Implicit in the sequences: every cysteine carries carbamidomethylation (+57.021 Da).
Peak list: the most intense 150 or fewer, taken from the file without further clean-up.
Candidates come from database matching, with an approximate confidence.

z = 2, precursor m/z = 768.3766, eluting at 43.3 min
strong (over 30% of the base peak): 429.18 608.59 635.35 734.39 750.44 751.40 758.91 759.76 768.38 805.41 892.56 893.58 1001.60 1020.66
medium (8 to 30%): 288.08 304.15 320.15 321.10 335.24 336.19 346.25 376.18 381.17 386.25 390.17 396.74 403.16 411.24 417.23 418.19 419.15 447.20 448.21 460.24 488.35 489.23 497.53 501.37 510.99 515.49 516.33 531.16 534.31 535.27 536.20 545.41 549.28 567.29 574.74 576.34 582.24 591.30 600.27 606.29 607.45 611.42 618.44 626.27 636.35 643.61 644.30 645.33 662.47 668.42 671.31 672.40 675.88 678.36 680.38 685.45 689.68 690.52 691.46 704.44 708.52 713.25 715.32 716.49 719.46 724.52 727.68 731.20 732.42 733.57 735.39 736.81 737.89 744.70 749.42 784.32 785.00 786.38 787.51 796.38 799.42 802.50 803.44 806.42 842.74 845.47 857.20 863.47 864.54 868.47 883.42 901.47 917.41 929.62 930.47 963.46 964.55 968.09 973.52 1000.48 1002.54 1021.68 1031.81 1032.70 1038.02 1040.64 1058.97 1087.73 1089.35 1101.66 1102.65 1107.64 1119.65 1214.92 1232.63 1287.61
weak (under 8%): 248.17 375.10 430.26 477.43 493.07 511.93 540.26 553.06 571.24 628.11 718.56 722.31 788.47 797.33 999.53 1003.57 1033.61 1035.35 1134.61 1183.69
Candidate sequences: {"IAEDSGASAVM[+15.9949]ALER": "99%"}
Formula: C62H106N18O25S | Calculated mass: 1534.7297 Da | Error: +5.8 ppm | Protein: Pyridoxal 5'-phosphate synthase subunit PdxS (pdxS, A0A9X5LS62) | Measured neutral mass: 1534.739 Da | Order not shown by the fragments: I1-D4, E14-R15
Annotated peaks: 734.39 y6, 758.91 p-H2O^2+, 892.56 y8, 805.41 y7, 635.35 y5, 893.58 y8 13C, 1020.66 y10, 429.18 b4, 735.39 y6 13C, 644.30 b7, 901.47 b10, 626.27 b7-H2O, 1021.68 y10 13C, 488.35 y4, 516.33 b5, 1232.63 b13, 1107.64 y11, 963.46 y9, 417.23 y3, 304.15 y2, 806.42 y7 13C, 636.35 y5 13C, 964.55 y9 13C, 411.24 b4-H2O, 645.33 b7 13C, 883.42 b10-H2O, 430.26 b4 13C

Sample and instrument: The sample originates from Cutibacterium granulosum DSM 20700. The proteins had been digested by trypsin. Setup: Orbitrap Fusion Lumos, CID. MS2 resolution: low (0.5 m/z tolerance).